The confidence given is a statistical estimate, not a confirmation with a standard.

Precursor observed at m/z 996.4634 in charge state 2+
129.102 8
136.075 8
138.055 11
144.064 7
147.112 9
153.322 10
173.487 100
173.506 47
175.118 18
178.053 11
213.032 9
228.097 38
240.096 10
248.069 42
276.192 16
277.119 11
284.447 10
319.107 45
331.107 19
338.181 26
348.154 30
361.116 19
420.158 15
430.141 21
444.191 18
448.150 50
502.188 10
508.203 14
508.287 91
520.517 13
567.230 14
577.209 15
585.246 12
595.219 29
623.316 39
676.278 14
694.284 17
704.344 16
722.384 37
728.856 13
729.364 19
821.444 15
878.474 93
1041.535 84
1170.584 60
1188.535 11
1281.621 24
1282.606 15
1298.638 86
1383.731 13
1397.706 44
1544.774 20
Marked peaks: 175.118 = y1; 338.181 = y2; 508.287 = y4; 623.316 = y5; 722.384 = y6; 821.444 = y7; 878.474 = y8; 1041.535 = y9; 1170.584 = y10; 1298.638 = y11; 1397.706 = y12; 1544.774 = y13; 248.069 = b2; 319.107 = b3; 448.150 = b4; 595.219 = b5; 694.284 = b6; 1281.621 = y11-NH3; 430.141 = b4-H2O; 577.209 = b5-H2O; 676.278 = b6-H2O; 420.158 = a4; 277.119 = internal-EF; 348.154 = internal-AEF; 361.116 = internal-C[Carbamidomethyl]AE; 136.075 = Imm-Y
Ranking:
#1 SC[Carbamidomethyl]AEFVQEYGVVDGIYR (99%)
Mods: carbamidomethylation on C2
Formula: C88H130N22O29S
Calculated monoisotopic mass: 1990.9095 Da
Precursor mass error: +1.4 ppm
Bonds covered: 14 of 16
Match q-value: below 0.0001
From protein: Rho GTPase-activating protein 30 (Arhgap30, Q640N3)
Protein's organism: Mus musculus

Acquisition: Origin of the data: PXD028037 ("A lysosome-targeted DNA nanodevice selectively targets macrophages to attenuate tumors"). Organism: Mus musculus. Proteins were digested with trypsin. Instrument used: Orbitrap Fusion Lumos. Fragmentation used: HCD.